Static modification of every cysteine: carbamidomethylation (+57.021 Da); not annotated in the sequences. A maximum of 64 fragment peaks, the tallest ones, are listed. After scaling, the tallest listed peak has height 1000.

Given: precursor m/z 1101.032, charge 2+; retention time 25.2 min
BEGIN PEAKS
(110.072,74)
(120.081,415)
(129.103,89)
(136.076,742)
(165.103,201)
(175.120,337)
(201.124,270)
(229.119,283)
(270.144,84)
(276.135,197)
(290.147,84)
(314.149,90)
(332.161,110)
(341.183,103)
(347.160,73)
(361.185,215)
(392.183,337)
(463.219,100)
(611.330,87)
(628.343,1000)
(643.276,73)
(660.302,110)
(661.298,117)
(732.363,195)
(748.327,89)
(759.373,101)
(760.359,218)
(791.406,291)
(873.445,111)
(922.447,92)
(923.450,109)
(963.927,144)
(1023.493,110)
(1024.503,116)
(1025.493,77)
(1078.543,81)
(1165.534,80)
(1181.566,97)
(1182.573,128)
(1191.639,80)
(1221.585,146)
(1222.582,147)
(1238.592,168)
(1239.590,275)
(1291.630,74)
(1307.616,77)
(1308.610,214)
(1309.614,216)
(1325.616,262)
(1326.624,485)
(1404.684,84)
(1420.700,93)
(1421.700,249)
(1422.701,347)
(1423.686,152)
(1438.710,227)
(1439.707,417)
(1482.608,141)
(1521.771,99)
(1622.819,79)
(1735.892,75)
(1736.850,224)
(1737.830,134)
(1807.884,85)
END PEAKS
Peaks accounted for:
y6: 628.343
immonium Y: 136.076
immonium F: 120.081
y1: 175.120
y7: 791.406
b2: 229.119
a2: 201.124
y3: 361.185
y17-NH3: 1737.830
y18-H2O: 1807.884
y2: 290.147
y11-H2O: 1165.534
Ranking:
1. DLFANTVLSGGSTM(ox)YPGIADR [probable, 90%]
Mods: oxidation on M14; Formula: C95H149N25O33S; Calculated monoisotopic mass: 2200.0470 Da; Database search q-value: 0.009; Protein match: Beta-actin-like protein 2 (Actbl2, Q8BFZ3); Taxon: Mus musculus; Neutral mass: 2200.049 Da; Order taken from the database: D1-L2, F3-M14, P16-I18

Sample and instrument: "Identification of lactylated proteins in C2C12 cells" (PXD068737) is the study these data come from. organism=Mus musculus. Conditions of this sample: strain: C2C12; material: cells; treatment: lactate; dose: 50 mM; extract: anti-lactyl-lysine immunoprecipitation. Protein digestion was performed with trypsin. Acquisition details: instrument Orbitrap Exploris 480, fragmentation HCD.